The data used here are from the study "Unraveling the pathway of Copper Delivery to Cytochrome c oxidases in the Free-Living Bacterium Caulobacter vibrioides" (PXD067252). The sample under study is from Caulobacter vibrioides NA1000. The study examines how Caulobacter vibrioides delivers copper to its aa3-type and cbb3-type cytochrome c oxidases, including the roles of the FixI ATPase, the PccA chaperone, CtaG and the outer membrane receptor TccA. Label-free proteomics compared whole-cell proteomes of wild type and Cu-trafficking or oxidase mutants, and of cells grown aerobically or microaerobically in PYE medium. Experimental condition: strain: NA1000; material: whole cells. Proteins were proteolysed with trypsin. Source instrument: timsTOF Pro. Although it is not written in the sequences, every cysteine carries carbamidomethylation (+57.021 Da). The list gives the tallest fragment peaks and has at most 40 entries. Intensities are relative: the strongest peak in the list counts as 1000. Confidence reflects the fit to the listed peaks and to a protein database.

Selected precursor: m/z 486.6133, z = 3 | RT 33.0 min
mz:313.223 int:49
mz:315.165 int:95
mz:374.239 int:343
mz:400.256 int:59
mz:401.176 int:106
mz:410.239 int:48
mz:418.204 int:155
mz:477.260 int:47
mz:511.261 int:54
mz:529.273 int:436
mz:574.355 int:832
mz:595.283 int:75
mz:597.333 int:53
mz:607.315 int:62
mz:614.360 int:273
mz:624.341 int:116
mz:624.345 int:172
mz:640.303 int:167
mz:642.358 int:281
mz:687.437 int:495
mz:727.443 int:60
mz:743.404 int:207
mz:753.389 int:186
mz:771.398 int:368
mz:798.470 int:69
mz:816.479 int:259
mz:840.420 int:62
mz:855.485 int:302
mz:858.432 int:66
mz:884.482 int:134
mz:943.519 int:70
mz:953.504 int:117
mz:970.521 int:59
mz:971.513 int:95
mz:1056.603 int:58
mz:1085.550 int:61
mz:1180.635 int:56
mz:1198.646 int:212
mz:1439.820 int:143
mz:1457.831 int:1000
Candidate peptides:
1) ERDKLELSLGGIK (confidence 99%)
Calculated mass: 1456.8249 Da; Bond coverage: 8 of 12; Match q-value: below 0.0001; Protein: Small ribosomal subunit protein uS2 (rpsB, B8GWS3); Protein's organism: Caulobacter vibrioides; Precursor neutral mass: 1456.818 Da; Order not shown by the fragments: E1-D3, I12-K13
Peak identities: 374.239: y4 | 574.355: y6 | 687.437: y7 | 816.479: y8 | 401.176: b3 | 529.273: b4 | 642.358: b5 | 771.398: b6 | 884.482: b7 | 971.513: b8 | 1198.646: b11 | 798.470: y8-18 | 511.261: b4-18 | 624.345: b5-18 | 753.389: b6-18 | 953.504: b8-18 | 477.260: b8-18^2 | 1180.635: b11-18 | 614.360: a5 | 743.404: a6 | 943.519: a8 | 1457.831: parent | 315.165: int(SLGG)